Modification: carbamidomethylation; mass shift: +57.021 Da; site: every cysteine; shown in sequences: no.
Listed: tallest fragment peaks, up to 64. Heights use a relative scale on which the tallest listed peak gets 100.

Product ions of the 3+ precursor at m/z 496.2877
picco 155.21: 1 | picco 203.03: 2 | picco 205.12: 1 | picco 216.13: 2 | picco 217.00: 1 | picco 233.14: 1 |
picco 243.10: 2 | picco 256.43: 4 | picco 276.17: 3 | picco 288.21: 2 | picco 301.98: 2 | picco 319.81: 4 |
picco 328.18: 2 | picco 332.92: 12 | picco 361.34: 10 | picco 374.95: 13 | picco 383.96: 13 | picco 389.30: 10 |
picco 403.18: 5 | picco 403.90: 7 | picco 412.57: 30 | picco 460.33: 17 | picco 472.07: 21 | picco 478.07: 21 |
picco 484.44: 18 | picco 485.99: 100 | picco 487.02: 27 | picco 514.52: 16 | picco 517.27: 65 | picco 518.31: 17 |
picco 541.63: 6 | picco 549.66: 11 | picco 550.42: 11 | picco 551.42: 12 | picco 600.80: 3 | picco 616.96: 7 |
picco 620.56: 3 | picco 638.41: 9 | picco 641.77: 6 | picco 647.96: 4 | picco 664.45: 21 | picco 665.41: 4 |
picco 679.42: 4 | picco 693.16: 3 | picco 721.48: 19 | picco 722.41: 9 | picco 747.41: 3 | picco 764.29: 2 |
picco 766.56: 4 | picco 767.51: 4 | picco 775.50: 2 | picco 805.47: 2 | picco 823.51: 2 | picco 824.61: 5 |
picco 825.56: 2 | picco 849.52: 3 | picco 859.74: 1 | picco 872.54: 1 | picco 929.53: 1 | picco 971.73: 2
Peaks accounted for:
- 389.30: y(3) +TIR
- 460.33: y(4) +A
- 517.27: y(5) +G
- 664.45: y(6) +F
- 332.92: y(6)++
- 721.48: y(7) +G
- 361.34: y(7)++
- 849.52: y(8) +Q
- 551.42: b(5)
- 276.17: b(5)++
- 638.41: b(6) +S
- 319.81: b(6)++
- 766.56: b(7) +Q
- 383.96: b(7)++
- 823.51: b(8) +G
- 412.57: b(8)++
- 485.99: b(9)++ +F
- 514.52: b(10)++ +G
- 549.66: b(11)++ +A
- 374.95: b(7)-H2O++
- 647.96: b(13)-H2O++
- 665.41: y(6) M+1
- 722.41: y(7) M+1
Rank 1: VRPVVSQGFGATIR
Confidence in the match: 0.99
PTMs: none | Formula: C66H111N21O18 | Mass error: -0.2 ppm | Matched intensity: 66% | Bonds covered: 7 of 13 | Precursor neutral mass: 1485.841 Da | Order not fixed by the main ion series: V1-V5, T12-R14

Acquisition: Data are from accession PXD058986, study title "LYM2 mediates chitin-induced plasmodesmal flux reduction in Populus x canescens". Taxon: Populus tremula x Populus alba. Proteolysis was carried out with trypsin. Recorded on LTQ Orbitrap Velos. Fragment m/z values are accurate only to about 0.5.